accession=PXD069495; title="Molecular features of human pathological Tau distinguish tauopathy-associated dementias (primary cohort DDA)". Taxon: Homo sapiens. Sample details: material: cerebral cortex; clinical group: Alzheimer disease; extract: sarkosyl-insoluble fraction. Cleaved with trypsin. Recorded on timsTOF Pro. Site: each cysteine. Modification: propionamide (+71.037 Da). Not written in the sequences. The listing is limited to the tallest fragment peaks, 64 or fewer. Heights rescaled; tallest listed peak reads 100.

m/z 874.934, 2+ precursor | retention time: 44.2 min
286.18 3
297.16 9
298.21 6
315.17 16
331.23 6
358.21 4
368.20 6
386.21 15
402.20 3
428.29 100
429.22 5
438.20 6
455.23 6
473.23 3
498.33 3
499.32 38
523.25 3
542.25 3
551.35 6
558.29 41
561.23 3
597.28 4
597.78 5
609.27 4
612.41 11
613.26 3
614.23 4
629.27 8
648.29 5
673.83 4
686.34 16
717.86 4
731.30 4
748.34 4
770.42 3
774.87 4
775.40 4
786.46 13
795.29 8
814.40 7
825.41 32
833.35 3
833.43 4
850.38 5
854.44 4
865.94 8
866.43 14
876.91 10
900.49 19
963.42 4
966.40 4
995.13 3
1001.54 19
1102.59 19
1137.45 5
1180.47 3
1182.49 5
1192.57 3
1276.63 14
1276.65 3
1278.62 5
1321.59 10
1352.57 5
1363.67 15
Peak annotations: 331.23 y3 +LAK, 428.29 y4 +P, 499.32 y5 +A, 612.41 y6 +L, 786.46 y7 +C, 900.49 y8 +N, 1001.54 y9 +T, 1102.59 y10 +T, 1276.63 y11 +C, 1363.67 y12 +S, 717.86 y13^2 +A, 774.87 y14^2 +N, 315.17 b3 +ISN, 386.21 b4 +A, 473.23 b5 +S, 748.34 b7 +CT, 963.42 b9 +TN, 1137.45 b10 +C, 1321.59 b12 +LA, 673.83 y12-NH3^2, 297.16 b3-H2O, 368.20 b4-H2O, 455.23 b5-H2O, 629.27 b6-H2O, 731.30 b7-NH3, 865.94 parent-H2O^2, 866.43 parent-NH3^2
Suggested sequence: ISNASCTTNCLAPLAK, probability 0.99
Elemental formula: C72H125N21O25S2 | Matched intensity: 61% | Protein match: Glyceraldehyde-3-phosphate dehydrogenase (GAPDH, P04406) | Protein positions: 147-162 | Species: Homo sapiens | Order not fixed by the main ion series: I1-S2, L14-K16